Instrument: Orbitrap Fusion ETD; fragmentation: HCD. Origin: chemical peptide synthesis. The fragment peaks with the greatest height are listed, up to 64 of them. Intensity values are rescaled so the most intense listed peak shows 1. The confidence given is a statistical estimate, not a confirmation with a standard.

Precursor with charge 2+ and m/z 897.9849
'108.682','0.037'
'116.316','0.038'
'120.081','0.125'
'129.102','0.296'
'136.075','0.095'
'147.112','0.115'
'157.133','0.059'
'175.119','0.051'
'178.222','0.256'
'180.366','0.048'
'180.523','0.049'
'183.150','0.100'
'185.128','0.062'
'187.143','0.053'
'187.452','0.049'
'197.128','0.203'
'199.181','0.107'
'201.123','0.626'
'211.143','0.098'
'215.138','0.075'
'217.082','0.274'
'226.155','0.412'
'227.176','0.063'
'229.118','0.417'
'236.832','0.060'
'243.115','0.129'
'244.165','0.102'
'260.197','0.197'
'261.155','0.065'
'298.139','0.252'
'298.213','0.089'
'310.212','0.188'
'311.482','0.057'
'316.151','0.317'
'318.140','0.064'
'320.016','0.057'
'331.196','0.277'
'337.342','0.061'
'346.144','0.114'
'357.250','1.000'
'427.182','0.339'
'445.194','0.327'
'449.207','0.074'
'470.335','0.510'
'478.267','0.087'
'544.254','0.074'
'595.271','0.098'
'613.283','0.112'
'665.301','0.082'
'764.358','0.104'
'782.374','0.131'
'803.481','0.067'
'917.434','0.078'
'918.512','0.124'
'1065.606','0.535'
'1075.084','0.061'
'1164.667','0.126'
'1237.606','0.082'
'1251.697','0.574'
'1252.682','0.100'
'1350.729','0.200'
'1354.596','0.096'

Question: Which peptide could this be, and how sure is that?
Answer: DISEVSVFDAYVLPKL (firm)

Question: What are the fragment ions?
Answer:
m/z 260.197: y2
m/z 357.250: y3
m/z 470.335: y4
m/z 1065.606: y9
m/z 1164.667: y10
m/z 1251.697: y11
m/z 229.118: b2
m/z 316.151: b3
m/z 445.194: b4
m/z 544.254: b5
m/z 298.139: b3-H2O
m/z 427.182: b4-H2O
m/z 613.283: b6-H2O
m/z 201.123: a2
m/z 183.150: LP-CO internal
m/z 211.143: LP internal
m/z 217.082: SE internal
m/z 226.155: PK internal
m/z 310.212: VLP internal
m/z 449.207: SVFD internal
m/z 120.081: imm F
m/z 136.075: imm Y
m/z 1252.682: y11 iso1

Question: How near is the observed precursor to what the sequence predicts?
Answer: The theoretical value, m/z 897.9798, yields a relative error of +5.6 ppm.